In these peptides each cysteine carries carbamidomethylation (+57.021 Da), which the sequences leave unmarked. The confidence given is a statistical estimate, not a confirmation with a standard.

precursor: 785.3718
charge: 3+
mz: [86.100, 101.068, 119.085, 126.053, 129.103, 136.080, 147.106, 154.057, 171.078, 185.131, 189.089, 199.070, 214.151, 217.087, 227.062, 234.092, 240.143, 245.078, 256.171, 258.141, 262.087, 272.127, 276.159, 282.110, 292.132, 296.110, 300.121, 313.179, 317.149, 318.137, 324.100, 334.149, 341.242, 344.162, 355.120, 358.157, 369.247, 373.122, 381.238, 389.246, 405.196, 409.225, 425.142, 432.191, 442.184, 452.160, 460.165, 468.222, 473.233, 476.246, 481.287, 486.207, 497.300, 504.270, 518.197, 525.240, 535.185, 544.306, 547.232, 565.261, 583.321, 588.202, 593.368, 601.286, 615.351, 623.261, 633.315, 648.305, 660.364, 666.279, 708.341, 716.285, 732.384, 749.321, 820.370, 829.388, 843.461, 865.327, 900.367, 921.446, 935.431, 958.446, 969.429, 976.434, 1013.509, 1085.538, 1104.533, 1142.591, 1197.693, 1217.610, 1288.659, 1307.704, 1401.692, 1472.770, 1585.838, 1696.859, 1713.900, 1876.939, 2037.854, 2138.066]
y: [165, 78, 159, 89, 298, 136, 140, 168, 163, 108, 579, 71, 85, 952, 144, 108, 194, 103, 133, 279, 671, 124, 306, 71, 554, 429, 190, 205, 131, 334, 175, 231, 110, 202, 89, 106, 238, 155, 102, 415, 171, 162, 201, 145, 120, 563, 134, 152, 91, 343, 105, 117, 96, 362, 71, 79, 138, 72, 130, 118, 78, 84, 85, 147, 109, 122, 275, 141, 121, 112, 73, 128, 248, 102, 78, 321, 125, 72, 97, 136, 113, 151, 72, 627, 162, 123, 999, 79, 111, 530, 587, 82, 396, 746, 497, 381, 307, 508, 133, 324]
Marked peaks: y2 at 276.159, y3 at 389.246, y4 at 504.270, y5 at 633.315, y6 at 732.384, y8 at 976.434, y9 at 1104.533, y10 at 1217.610, y11 at 1288.659, y13 at 1472.770, y14 at 1585.838, y15 at 1713.900, y18 at 2138.066, y1-18 at 129.103, y2-18 at 258.141, y8-18 at 958.446, b2-18 at 199.070, b3-18 at 300.121, b7-17 at 865.327, a2 at 189.089, int. EVE at 358.157, int. IALA at 369.247, int. CYQ at 452.160, int. YQIA at 476.246
Plausible peptides:
#1 SETCYQIALAIKDEVEDLEK | firm, 99%
Modifications: only the fixed ones
Calculated mass: 2353.1359 Da
Error: -18.0 ppm
Share of listed intensity explained: 42%
Bonds covered: 13 of 19
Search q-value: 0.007
Source protein: 5-methyltetrahydropteroyltriglutamate--homocysteine S-methyltransferase (VNO77_16817, A0AAN9LII6)
Precursor neutral mass: 2353.094 Da
Residues whose order the peaks leave open: S1-E2, T3-Y5, A8-L9, D13-E14, E19-K20

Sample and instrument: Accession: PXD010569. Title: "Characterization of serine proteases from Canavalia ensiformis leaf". Origin (species): Canavalia ensiformis. Benzamidine-affinity eluate separated on 12% SDS-PAGE; bands excised, in-gel trypsin digested, sonicated; nanoACQUITY UPLC with C18 trap and BEH130 C18 column, formic acid water/acetonitrile gradient; Q-Tof micro, CID MS/MS. Conditions of this sample: run type: fraction series; material: leaf; extract: water extract, benzamidine-sepharose affinity eluate (serine protease enriched); fraction: gel band 2. The digest was prepared with trypsin. Spectra were acquired on Q-Tof micro.